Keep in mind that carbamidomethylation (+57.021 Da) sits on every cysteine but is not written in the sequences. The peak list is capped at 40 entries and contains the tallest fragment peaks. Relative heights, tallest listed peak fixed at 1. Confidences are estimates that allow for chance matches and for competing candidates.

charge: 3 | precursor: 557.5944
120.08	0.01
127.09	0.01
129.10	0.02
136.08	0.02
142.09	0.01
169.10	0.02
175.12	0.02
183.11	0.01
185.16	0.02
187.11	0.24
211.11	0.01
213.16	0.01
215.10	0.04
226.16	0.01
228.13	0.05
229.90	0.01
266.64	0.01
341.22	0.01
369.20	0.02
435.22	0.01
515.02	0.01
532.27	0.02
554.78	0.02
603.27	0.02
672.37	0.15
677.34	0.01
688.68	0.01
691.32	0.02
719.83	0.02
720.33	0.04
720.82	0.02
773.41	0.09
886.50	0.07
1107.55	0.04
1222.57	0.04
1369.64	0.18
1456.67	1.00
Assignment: DVSFDRSGFQYHGR
Match probability: 99%
Formula: C73H103N23O23; Precursor mass error: +1.0 ppm; Bonds covered: 8 of 13; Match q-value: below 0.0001; Measured neutral mass: 1669.761 Da
Peaks accounted for: y12 1456.67, a2 187.11, y11 1369.64, b2 215.10, y9 1107.55, y10 1222.57, b6 720.33, y3 369.20, y4 532.27, y1 175.12, y12-H2O++ 719.83, y10-NH3++ 603.27, immonium Y 136.08, immonium F 120.08, y4++ 266.64

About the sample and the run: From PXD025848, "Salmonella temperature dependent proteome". The sample is from Salmonella enterica subsp. enterica serovar Typhimurium str. 14028S. The study examines how Salmonella Typhimurium adapts its proteome to growth outside the host, combining nutrient-rich (LB) or minimal (PCN) medium with growth temperatures from 8 °C to 37 °C. Whole-cell lysates of wild-type cultures at late-log phase were analysed by label-free quantification, with three biological replicates per condition. Each lower temperature was compared with 37 °C in the same medium. Experimental condition: strain: 14028s (NCTC 12023); genotype: wild type; material: whole cell lysate; treatment: growth temperature 20 °C; medium: LB medium. Protein cleavage by trypsin. What were the spectra measured on? Q Exactive.